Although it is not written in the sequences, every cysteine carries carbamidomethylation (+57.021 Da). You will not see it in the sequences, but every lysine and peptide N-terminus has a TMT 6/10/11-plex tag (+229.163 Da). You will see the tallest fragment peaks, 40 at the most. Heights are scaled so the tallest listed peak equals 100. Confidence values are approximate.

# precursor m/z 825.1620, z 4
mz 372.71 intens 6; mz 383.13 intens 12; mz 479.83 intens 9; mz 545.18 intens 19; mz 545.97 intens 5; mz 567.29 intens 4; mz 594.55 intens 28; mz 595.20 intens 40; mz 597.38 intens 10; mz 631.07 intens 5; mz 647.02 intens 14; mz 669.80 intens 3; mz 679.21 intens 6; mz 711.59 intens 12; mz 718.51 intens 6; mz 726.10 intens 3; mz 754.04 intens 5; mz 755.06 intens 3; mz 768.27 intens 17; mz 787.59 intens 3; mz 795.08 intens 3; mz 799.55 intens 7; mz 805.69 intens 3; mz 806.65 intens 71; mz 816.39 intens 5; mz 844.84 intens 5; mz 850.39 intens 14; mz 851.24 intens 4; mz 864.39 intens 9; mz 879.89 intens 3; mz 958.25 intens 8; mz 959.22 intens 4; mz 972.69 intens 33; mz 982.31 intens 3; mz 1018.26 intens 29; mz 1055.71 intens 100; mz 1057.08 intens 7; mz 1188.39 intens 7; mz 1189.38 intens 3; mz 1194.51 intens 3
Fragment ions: y4 383.13, y9 982.31, y17++ 1055.71, b5 631.07, b8 958.25, b8++ 479.83, b9++ 545.18, b10 1188.39, b10++ 594.55, b13++ 850.39, b8 M+1 959.22, b10 M+1 1189.38
Candidates, best first:
* SGDAAIVDMVPGKPMCVESFSDYPPLG (0.90)
Modified residues: only the fixed ones; Calculated monoisotopic mass: 3296.6173 Da; Mass error: +0.5 ppm; Share of listed intensity explained: 40%; Protein match: Elongation factor 1-alpha 1 (Eef1a1, P10126); Protein's organism: Mus musculus; Measured neutral mass: 3296.619 Da; Peptide ends: one end was not made by the enzyme; Order not shown by the fragments: S1-A5, I6-D8, P11-K13, P14-E18, S19-Y23, P24-G27

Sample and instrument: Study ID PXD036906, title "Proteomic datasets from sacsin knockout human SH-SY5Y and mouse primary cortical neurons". Organism of origin: Mus musculus. Proteins were digested with trypsin. Tandem mass spectra were obtained by CID. MS2 resolution: low (0.5 m/z tolerance).